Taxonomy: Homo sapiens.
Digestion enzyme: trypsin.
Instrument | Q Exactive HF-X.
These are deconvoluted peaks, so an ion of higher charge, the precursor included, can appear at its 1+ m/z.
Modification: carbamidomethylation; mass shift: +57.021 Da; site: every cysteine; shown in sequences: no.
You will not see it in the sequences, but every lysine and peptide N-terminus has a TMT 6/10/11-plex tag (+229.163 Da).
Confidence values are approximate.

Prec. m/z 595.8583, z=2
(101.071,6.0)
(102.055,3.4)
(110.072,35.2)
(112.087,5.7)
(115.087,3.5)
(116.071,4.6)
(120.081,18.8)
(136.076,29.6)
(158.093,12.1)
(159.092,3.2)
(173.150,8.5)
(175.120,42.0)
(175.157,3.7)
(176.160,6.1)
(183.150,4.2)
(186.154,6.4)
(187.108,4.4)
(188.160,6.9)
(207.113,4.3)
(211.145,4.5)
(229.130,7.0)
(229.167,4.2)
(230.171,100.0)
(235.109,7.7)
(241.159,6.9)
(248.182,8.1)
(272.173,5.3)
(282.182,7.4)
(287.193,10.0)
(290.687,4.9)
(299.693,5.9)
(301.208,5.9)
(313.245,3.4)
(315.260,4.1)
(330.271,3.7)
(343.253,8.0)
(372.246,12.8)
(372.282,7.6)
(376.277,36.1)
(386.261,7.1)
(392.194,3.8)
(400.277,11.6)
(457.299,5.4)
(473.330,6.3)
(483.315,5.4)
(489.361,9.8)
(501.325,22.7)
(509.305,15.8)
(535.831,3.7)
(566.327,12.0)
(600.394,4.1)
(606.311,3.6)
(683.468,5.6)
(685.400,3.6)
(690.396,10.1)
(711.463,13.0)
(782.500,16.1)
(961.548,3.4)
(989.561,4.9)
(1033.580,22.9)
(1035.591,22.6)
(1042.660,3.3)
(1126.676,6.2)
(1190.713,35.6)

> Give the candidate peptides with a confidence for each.
GLTPLAYAR - 99%

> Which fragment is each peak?
112.087 is immonium R-NH3 | 136.076 is immonium Y | 158.093 is y1-NH3+ | 175.120 is y1+ | 229.130 is y2-NH3+ | 230.171 is intact tag | 282.182 is int(PLA) | 287.193 is b1+ | 372.282 is a2+ | 392.194 is y3-NH3+ | 400.277 is b2+ | 473.330 is a3+ | 483.315 is b3-H2O+ | 501.325 is b3+ | 683.468 is a5+ | 690.396 is y6+ | 711.463 is b5+ | 782.500 is b6+ | 1190.713 is precursor+

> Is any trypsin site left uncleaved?
Count: 0.

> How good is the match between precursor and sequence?
Referenced to the computed m/z of 595.8584, the error is -0.1 ppm.

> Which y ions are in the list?
y1 and y6.